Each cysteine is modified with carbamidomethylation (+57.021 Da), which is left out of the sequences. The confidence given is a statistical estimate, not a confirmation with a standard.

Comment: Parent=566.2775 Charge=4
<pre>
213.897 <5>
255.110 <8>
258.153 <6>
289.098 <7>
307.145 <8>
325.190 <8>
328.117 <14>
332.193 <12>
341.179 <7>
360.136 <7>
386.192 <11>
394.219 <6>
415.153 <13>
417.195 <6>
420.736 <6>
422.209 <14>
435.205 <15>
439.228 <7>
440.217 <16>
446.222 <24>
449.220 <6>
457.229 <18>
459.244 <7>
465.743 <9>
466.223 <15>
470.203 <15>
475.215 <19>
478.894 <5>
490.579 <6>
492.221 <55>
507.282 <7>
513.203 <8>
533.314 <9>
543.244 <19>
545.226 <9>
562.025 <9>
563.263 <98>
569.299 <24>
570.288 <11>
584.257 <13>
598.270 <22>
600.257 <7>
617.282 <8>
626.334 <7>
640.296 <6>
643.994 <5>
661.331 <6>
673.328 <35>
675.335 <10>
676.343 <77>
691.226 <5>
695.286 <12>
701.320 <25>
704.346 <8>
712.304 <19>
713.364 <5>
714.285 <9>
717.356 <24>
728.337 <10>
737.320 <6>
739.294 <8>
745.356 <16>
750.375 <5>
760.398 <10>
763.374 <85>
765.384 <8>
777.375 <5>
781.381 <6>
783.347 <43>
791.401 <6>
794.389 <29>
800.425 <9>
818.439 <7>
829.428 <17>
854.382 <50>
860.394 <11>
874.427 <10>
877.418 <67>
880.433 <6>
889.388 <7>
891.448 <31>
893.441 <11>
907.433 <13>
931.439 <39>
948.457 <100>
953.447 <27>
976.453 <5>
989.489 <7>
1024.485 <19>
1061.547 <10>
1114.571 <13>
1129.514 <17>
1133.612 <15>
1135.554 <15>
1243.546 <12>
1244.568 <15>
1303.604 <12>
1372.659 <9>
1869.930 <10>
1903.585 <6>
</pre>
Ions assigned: 307.145 (y2) | 417.195 (y4-H2O) | 435.205 (y4) | 446.222 (y8++) | 562.025 (prec-NH3++++) | 570.288 (b5) | 598.270 (y5) | 673.328 (a6) | 701.320 (b6) | 717.356 (y13++) | 777.375 (y7-NH3) | 781.381 (y14++) | 794.389 (y7) | 829.428 (b7) | 874.427 (y8-NH3) | 891.448 (y8) | 1024.485 (b9-NH3) | 1243.546 (b11)
Peptide matches:
#1 RPMGQMKPDDSKPPVYGACK [90%]
Mods: only the fixed ones | Chemical formula: C96H156N28O29S3 | Protein match: Fumarylacetoacetase (FAH, P16930) | Precursor neutral mass: 2261.081 Da | Order taken from the database: R1-Q5, P8-S11, P14-V15, G17-A18, C19-K20

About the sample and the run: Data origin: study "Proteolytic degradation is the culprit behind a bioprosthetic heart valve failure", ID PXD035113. Organism of origin: Homo sapiens. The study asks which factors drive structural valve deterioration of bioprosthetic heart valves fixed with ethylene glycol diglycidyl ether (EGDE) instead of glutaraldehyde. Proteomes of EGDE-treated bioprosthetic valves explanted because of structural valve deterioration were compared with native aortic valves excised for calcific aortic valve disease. Enzyme: trypsin. Mass spectrometer used: maXis.